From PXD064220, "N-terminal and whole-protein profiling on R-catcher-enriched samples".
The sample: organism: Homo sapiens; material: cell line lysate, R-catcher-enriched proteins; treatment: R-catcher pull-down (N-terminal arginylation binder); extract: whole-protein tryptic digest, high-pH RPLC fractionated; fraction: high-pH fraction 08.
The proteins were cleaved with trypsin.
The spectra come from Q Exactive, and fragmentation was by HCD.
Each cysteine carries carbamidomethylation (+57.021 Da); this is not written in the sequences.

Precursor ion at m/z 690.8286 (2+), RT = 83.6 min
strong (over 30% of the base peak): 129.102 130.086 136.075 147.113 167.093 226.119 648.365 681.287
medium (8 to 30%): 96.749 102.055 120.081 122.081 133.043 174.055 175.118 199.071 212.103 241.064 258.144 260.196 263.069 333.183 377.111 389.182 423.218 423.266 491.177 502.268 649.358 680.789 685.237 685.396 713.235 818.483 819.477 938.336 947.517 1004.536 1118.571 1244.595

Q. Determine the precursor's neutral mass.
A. It comes to 1379.643 Da, via (m/z − 1.00728) × 2.

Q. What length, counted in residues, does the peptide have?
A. 12 residues in total.

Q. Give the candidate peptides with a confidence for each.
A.
- M[Oxidation]DNGEGLPQYIK	99%

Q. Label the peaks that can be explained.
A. 102.055 (E immonium), 129.102 (y1-H2O), 130.086 (y1-NH3), 136.075 (Y immonium), 147.113 (y1), 199.071 (b2-CH4SO), 260.196 (y2), 263.069 (b2), 377.111 (b3), 389.182 (internal PQY), 423.266 (y3), 502.268 (internal LPQY), 648.365 (y5), 818.483 (y7), 947.517 (y8), 1004.536 (y9), 1118.571 (y10)

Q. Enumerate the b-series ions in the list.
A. b2 and b3.

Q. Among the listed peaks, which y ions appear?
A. y1, y2, y3, y5, y7, y8, y9 and y10.